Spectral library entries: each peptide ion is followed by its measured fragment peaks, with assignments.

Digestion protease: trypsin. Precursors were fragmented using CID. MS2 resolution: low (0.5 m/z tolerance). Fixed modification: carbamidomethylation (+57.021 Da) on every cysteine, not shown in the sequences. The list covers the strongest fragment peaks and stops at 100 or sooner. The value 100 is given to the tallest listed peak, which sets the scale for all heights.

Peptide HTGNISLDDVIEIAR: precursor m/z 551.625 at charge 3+
175.1 5 y1
246.1 14 y2
274.0 6
296.2 3
298.1 3
299.1 4
301.2 12 y5++
305.6 2
316.0 2
350.8 4
353.3 7
359.1 20 y3
360.1 5 y3 M+1
362.1 3 b7++
366.0 3
367.0 5
385.1 5
386.1 9
387.1 11
408.3 3
419.7 5
457.9 2
461.0 2
465.7 3
466.8 13
467.6 2
473.0 3
473.7 5
477.3 11 b9++
488.1 35 y4
489.1 11 y4 M+1
490.2 3
492.2 2
504.0 4
508.8 2
512.8 12
513.8 4
515.1 3
517.4 6
518.2 14 b10-NH3++ or b10-H2O++
519.2 2
522.1 5 y9++
523.0 8 b5
524.1 3 b5 M+1
526.8 100 b10++
527.9 15
530.1 3
530.9 2
532.0 2
533.1 7
534.0 5
535.0 3
540.3 4
542.3 7
543.2 8
544.5 3
545.5 4
565.5 3
569.2 5
574.4 7
575.4 4
583.3 51 b11++
584.3 6
585.0 2
592.0 4
601.2 58 y5
602.2 22 y5 M+1
603.2 5
610.1 6 b6
630.1 2
633.7 3
638.8 6
639.6 5
640.6 2
647.5 18 b12++
648.4 19
683.2 2
691.9 2
695.4 4
696.1 2
700.2 5 y6
701.2 2 y6 M+1
704.3 34 b13++
705.3 7
710.9 2
723.1 3
725.7 2
730.8 6
739.6 13
740.4 23 b14++
753.1 3
815.2 4
816.2 3
833.1 2
930.2 5
931.2 3
953.1 7
954.1 5
1052.1 7
1053.3 4
Estimated probability: 99%

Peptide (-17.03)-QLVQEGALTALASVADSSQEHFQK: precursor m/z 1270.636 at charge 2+
452.0 13 b4
580.9 11 b5
638.1 28 b6
639.0 15 b6 M+1
709.1 77 b7
710.2 24 b7 M+1
822.2 38 b8
901.9 10
903.1 25 y7
905.2 34 b9-H2O
906.5 19
923.1 18 b9
924.1 13 b9 M+1
976.2 100 b10-H2O
977.2 47 b10-H2O M+1
978.2 12
980.4 29 y19++
990.1 75 y8
991.1 46 y8 M+1
992.2 11
1012.2 9
1030.1 11
1045.1 15
1048.2 11
1098.8 12
1100.4 25
1101.2 16
1105.1 30 y9
1106.2 18 y9 M+1
1107.2 41 b11
1108.2 23 b11 M+1
1109.1 14
1150.2 19
1155.1 14
1158.4 19 y22++
1172.7 15
1176.1 77 y10
1177.4 45
1178.2 47 b12
1179.2 16 b12 M+1
1180.2 11
1186.9 13
1204.4 9
1206.8 10
1208.8 9
1213.8 13
1216.0 23
1218.1 32
1219.3 15
1220.9 11
1223.2 18
1224.2 15
1226.7 9
1229.8 11
1230.9 9
1232.1 13
1233.2 9
1234.1 15
1235.8 17
1237.3 10
1238.6 29
1239.6 19
1240.8 18
1242.8 17
1243.9 33
1245.5 15
1247.6 13
1249.6 25
1251.0 13
1253.4 27
1257.3 12 y11-H2O
1262.0 9
1276.3 14
1348.3 10
1362.3 47 y12
1363.2 40 y12 M+1
1364.3 17
1380.2 12
1382.1 9
1393.5 12
1424.7 9
1433.2 61 y13
1434.2 67 y13 M+1
1435.2 27
1436.1 9
1444.5 11
1451.3 10
1464.4 13
1546.2 26
1547.3 39
1548.2 16
1549.2 10
1566.3 13
1617.3 25 y15
1618.3 39
1619.2 14
1718.3 21
1719.3 17
1720.3 21
1833.4 9
Estimated probability: 99%

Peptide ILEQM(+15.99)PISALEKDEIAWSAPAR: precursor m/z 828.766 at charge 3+
343.1 25 y3
344.2 9
414.1 35 y4
415.1 12 y4 M+1
501.1 73 y5
502.1 22 y5 M+1
547.0 18
548.0 9
613.0 7
622.3 14 y11++
631.1 20 b5
632.0 9 b5 M+1
687.1 100 y6
688.1 40 y6 M+1
689.1 11
704.3 8
710.4 22
741.8 16
742.9 15
743.7 10
753.2 19
753.9 12
754.5 16
758.1 72 y7
759.1 38 y7 M+1
760.2 14
773.1 7
777.4 10
778.4 11
779.3 9
784.3 8
790.9 16
791.7 10
793.8 8
798.4 14
799.3 9
801.0 9
802.2 8
807.3 52 b14++
808.1 35
809.1 8
810.3 12
811.4 12
812.1 13
813.3 7
814.4 7
815.4 11
816.7 13
817.7 7
819.3 10
820.4 8
841.2 8 b7
842.4 10
843.3 17
863.8 34 b15++
864.5 19
865.2 8
871.3 21 y8
872.2 12 y8 M+1
886.1 12
887.2 9
899.3 46 b16++
900.2 26
927.4 94 y17++
928.2 77
929.2 19
935.5 7
936.4 11
969.1 9
970.0 13
974.0 7
978.4 7
983.3 7
992.4 39 b17++
993.4 18
999.3 11 b9
1000.4 20 y9
1001.4 32 y18++
1002.4 16
1003.2 7
1036.0 31 b18++
1037.0 19
1056.9 17
1062.2 11
1063.2 8
1064.9 23 y19++
1065.8 30
1071.3 14 b19++
1071.9 8
1072.7 11
1097.3 13 y10-H2O
1109.2 17
1110.3 19
1111.3 9
1120.3 13
1121.3 9
1129.4 64 y20++
1130.3 56
1131.3 16
1186.3 7 y21++
Estimated probability: 99%

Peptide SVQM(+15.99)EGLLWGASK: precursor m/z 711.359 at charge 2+
234.1 4 y2
315.0 4 b3
362.1 39 y4
363.0 9 y4 M+1
364.0 4
381.9 3
403.0 12
404.0 3
445.0 4 b4-NH3
462.0 4 b4
467.9 3
511.1 4
516.1 12
517.1 5
519.5 3
548.1 41 y5
549.1 16 y5 M+1
550.1 6
551.8 3
558.1 8
563.2 4
573.1 3 b5-H2O
584.7 3
586.3 4
591.0 11 b5
592.0 6 b5 M+1
593.8 14
594.7 10
601.4 5
604.2 4
609.3 24 y11-H2O++
610.1 15
611.1 3
618.3 100 y11++
619.2 25
630.1 3 b6-H2O
631.2 4
648.0 6 b6
651.8 3
659.1 3
661.2 29 y6
662.2 12 y6 M+1
663.2 6
665.3 4
667.3 4
671.2 9
672.1 6
673.1 3
679.2 22
680.2 9
681.3 6
684.8 4
685.8 3
688.3 3
689.9 5
692.8 5
693.8 13
694.7 7
696.7 4
699.1 15
700.3 4
701.5 4
702.3 22 p-H2O++
703.3 9
742.0 5
743.0 9 b7-H2O
744.1 4
750.1 8
751.1 3
761.1 6 b7
762.0 3 b7 M+1
774.1 6
778.0 3
831.2 19 y8
832.2 11 y8 M+1
833.2 3
856.2 10 b8-H2O
857.2 7
858.1 3
874.2 19 b8
875.2 11 b8 M+1
881.3 5
904.9 6
910.2 11
911.1 8
960.2 11 y9
961.3 6 y9 M+1
1039.1 7
1040.2 3
1042.3 6 b9-H2O
1043.1 6
1060.2 21 b9
1061.2 15 b9 M+1
1062.4 3
1107.3 7 y10
1108.1 6
1188.3 10 b11
1189.2 6 b11 M+1
1235.4 3 y11
1275.2 4
Estimated probability: 99%